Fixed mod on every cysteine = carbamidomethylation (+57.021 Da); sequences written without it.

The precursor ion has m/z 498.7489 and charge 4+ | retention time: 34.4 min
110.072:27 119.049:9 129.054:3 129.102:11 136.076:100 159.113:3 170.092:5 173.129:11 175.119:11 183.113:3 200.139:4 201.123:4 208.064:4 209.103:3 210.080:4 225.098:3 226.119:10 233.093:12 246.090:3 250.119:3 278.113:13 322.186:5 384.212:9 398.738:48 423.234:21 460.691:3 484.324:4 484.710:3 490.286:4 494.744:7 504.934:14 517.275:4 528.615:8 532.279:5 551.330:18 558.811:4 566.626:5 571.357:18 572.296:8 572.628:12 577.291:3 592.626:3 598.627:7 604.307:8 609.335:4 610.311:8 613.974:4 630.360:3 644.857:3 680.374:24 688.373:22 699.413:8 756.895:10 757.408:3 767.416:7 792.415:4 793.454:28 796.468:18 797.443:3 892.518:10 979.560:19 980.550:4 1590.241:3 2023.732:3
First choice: YNMAHSATHSVIEKTFR
Estimated probability: 0.99
Mods: none | Cleavages seen: 16 of 16 | Residues whose order the peaks leave open: none
Annotation: 175.12: y1, 322.19: y2, 423.23: y3, 551.33: y4, 680.37: y5, 793.45: y6, 892.52: y7, 979.56: y8, 490.29: y8 2+, 558.81: y9 2+, 609.34: y10 2+, 644.86: y11 2+, 688.37: y12 2+, 756.90: y13 2+, 504.93: y13 3+, 792.42: y14 2+, 528.62: y14 3+, 572.30: y15 3+, 610.31: y16 3+, 278.11: b2, 250.12: a2, 209.10: internal-AH, 225.10: internal-HS, 246.09: internal-NM, 110.07: immonium H, 136.08: immonium Y, 572.63: y15 3+ iso1

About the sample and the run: The sample is from Homo sapiens. Digestion was done with trypsin. Fragmentation = HCD.